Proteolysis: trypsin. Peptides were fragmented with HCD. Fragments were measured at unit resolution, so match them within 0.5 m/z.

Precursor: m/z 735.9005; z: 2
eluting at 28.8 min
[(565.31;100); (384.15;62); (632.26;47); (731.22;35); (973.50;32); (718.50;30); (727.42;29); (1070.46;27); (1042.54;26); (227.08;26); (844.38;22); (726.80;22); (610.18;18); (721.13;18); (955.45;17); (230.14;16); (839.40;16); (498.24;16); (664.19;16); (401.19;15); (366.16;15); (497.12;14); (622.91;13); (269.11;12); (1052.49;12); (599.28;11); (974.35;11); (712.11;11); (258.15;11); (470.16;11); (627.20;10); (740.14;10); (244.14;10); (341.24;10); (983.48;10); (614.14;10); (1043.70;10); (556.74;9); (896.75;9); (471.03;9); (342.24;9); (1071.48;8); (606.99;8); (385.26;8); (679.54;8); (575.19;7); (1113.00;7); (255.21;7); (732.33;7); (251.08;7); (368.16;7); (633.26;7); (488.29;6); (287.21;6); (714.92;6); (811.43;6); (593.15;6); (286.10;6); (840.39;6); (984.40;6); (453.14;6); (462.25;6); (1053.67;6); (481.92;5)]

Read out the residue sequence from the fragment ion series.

Taking the precursor at m/z 735.9005 with its charge of 2+, we get a neutral mass of 1469.786 Da.

In the y series, reading runs from the C-terminus and begins at water plus a proton (19.018):
y? 401.19: +382.17 = a gap (residues unknown)
y? 488.29: +87.10 = S
y? 575.19: +86.90 = S
y? 632.26: +57.07 = G
y? 731.22: +98.96 = V
y? 844.38: +113.16 = L/I
y? 973.50: +129.12 = E
From: last y ion; to: whole peptide (MH+); difference: 497.29 = a gap (residues unknown)

Starting from a proton (1.007), the b series reads from the N-terminus:
b2 227.08: +226.07 = tentatively E + P, or L/I + L/I, order unknown
b4 498.24: +271.16 = tentatively D + R, order unknown
b5 627.20: +128.96 = E
b7 839.40: +212.20 = tentatively D + P, or L/I + V, order unknown
b9 983.48: +144.08 = tentatively G + S, order unknown
b10 1070.46: +86.98 = S
The whole peptide (MH+ - H2O) lies 382.32 above the last b ion, matching a gap (residues unknown)

So far the sequence reads [226.07][271.16]ELVGSS[382.17], with masses in place of the unread parts. Read L as L or I.

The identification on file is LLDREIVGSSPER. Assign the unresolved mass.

226.07: LL, 226.168 by calculation
271.16: DR, 271.128 by calculation
382.17: PER, 382.196 by calculation
The peptide's calculated mass is 1469.784 Da.

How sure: near certain
Labelled peaks: 227.08 (b2), 286.10 (y2-H2O), 287.21 (y2-NH3), 366.16 (y7^2), 384.15 (y3-NH3), 385.26 (y3-NH3 isotope), 401.19 (y3), 470.16 (y4-H2O or a4), 488.29 (y4), 498.24 (b4), 565.31 (y10^2), 575.19 (y5), 599.28 (a5), 610.18 (b5-NH3), 622.91 (y11^2), 627.20 (b5), 632.26 (y6), 633.26 (y6 isotope), 679.54 (y12^2), 726.80 (p-H2O^2), 731.22 (y7), 732.33 (y7 isotope), 811.43 (a7), 839.40 (b7), 840.39 (b7 isotope), 844.38 (y8), 955.45 (y9-H2O or a9), 973.50 (y9), 974.35 (y9 isotope), 983.48 (b9), 984.40 (b9 isotope), 1042.54 (a10), 1052.49 (b10-H2O), 1053.67 (b10-H2O isotope), 1070.46 (b10), 1071.48 (b10 isotope)